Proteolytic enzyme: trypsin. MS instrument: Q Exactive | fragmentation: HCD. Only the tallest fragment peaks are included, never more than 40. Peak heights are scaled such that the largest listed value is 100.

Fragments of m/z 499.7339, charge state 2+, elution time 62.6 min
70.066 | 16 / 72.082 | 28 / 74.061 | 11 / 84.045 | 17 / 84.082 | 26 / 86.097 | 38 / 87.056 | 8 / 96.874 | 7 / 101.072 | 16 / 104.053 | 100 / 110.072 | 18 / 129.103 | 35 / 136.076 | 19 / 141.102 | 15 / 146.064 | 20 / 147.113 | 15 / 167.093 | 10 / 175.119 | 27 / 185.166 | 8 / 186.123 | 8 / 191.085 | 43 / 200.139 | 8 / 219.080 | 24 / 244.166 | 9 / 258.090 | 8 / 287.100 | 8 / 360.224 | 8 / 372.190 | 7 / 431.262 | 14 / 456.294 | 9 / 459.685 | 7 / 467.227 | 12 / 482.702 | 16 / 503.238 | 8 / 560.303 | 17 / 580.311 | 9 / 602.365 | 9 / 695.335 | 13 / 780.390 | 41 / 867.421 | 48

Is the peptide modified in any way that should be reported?
The answer is no.

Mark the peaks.
72.082,V immonium
84.045,E-H2O immonium
84.082,K-NH3 immonium
87.056,N immonium
104.053,M immonium
129.103,y1-H2O
136.076,Y immonium
147.113,y1
191.085,a2
219.080,b2
258.090,b3-H2O
360.224,y3
431.262,y4
560.303,y5
780.390,y7
867.421,y8

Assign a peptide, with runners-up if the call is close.
MSGYEANVK, probability 99%

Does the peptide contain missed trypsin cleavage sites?
The peptide contains none.

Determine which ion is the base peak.
m/z 104.053 = M immonium; the immonium ion of methionine.

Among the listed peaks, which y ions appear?
y1, y3, y4, y5, y7 and y8.